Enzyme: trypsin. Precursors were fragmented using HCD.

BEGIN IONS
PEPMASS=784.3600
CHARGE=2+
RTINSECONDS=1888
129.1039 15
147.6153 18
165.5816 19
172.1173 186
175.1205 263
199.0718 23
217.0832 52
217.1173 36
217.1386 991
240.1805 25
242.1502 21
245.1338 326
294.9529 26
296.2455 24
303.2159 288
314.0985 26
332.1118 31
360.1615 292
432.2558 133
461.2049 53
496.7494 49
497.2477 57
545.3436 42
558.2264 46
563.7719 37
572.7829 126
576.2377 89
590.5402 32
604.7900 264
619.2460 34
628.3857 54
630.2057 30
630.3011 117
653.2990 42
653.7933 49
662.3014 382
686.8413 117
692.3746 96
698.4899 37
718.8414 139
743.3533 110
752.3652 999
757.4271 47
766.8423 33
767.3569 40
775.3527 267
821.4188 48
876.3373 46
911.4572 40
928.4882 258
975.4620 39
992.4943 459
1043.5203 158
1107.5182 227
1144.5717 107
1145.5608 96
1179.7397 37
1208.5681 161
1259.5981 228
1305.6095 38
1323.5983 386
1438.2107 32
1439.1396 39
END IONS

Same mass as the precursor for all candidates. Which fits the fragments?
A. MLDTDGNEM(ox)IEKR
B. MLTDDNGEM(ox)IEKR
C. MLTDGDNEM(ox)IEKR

A
b and y ions matched to peaks: 19 for A, 16 for B and 13 for C.

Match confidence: high, 99%
Ions assigned: 175.1205 (y1) | 199.0718 (int(DT-H2O)) | 217.0832 (int(DT)) | 217.1386 (a2) | 245.1338 (b2) | 303.2159 (y2) | 314.0985 (int(DTD-H2O)) | 332.1118 (int(DTD)) | 360.1615 (b3) | 432.2558 (y3) | 461.2049 (b4) | 496.7494 (y8^2+) | 497.2477 (y8^2+ M+1) | 545.3436 (y4) | 558.2264 (b5-H2O) | 576.2377 (b5) | 604.7900 (y10^2+) | 628.3857 (y5-CH4SO) | 630.3011 (y11-CH4SO^2+) | 653.2990 (y11-H2O^2+) | 653.7933 (y11-NH3^2+) | 662.3014 (y11^2+) | 686.8413 (y12-CH4SO^2+) | 692.3746 (y5) | 718.8414 (y12^2+) | 752.3652 (precursor-CH4SO^2+) | 757.4271 (y6-CH4SO) | 775.3527 (precursor-H2O^2+) | 821.4188 (y6) | 876.3373 (b8) | 928.4882 (y8-CH4SO) | 975.4620 (y8-NH3) | 992.4943 (y8) | 1043.5203 (y9-CH4SO) | 1107.5182 (y9) | 1144.5717 (y10-CH4SO) | 1208.5681 (y10) | 1259.5981 (y11-CH4SO) | 1323.5983 (y11)